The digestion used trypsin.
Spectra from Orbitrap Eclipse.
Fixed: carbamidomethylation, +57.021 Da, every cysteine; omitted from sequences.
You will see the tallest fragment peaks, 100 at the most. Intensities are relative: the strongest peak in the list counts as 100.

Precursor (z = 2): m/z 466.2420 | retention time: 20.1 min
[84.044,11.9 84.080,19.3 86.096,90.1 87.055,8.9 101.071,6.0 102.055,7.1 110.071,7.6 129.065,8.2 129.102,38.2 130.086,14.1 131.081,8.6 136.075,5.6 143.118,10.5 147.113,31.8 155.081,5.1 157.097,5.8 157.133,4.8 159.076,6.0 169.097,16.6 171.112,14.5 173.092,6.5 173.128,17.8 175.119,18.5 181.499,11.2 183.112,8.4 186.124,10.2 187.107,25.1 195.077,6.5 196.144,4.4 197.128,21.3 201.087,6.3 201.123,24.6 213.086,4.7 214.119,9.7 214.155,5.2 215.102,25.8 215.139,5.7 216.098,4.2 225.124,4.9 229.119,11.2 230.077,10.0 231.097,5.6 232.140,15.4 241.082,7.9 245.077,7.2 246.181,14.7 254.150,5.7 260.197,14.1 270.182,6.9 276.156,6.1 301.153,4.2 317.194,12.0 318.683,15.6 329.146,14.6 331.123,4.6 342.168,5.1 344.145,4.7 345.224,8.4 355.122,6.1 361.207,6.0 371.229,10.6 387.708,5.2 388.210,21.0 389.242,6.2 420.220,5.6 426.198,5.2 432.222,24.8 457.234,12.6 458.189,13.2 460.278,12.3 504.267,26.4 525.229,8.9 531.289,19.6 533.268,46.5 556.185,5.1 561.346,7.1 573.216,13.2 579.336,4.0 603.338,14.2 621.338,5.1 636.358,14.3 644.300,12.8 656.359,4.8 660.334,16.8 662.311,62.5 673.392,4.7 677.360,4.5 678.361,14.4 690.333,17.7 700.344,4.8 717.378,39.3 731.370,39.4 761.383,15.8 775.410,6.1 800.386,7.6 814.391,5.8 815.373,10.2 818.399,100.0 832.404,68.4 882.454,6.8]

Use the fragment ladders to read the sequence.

The uncharged mass of the precursor at m/z 466.2420 (2+) is 930.469 Da.

y series, read from the C-terminus, beginning at water plus a proton (19.018):
y1 147.113: +128.095 = K
y2 260.197: +113.084 = L/I
y3 389.242: +129.045 = E
y4 504.267: +115.025 = D
y5 603.338: +99.071 = V
y6 717.378: +114.040 = N
y7 832.404: +115.026 = D
What remains between the final y ion and the whole peptide (MH+)? 99.07 = V

The b-ion series, read from the N-terminus, with a start of 1.007 (one proton):
b2 215.102: +214.095 = possibly D + V
b3 329.146: +114.044 = N

Match = VDNVDEIK, mass (calc.) = 930.466 Da. Caveat: nothing in these steps tells L from I.

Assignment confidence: 99%
Interpreted peaks: 147.113 is y1 +K, 260.197 is y2 +I, 389.242 is y3 +E, 504.267 is y4 +D, 603.338 is y5 +V, 717.378 is y6 +N, 832.404 is y7 +D, 215.102 is b2 +VD, 329.146 is b3 +N, 129.102 is y1-H2O, 130.086 is y1-NH3, 371.229 is y3-H2O, 814.391 is y7-H2O, 815.373 is y7-NH3, 525.229 is b5-H2O, 187.107 is a2, 301.153 is a3, 457.234 is precursor-H2O++, 344.145 is VDE internal, 458.189 is NVDE internal, 84.044 is imm(E-H2O), 84.080 is imm(K-NH3), 86.096 is imm(L/I), 87.055 is imm(N), 102.055 is imm(E)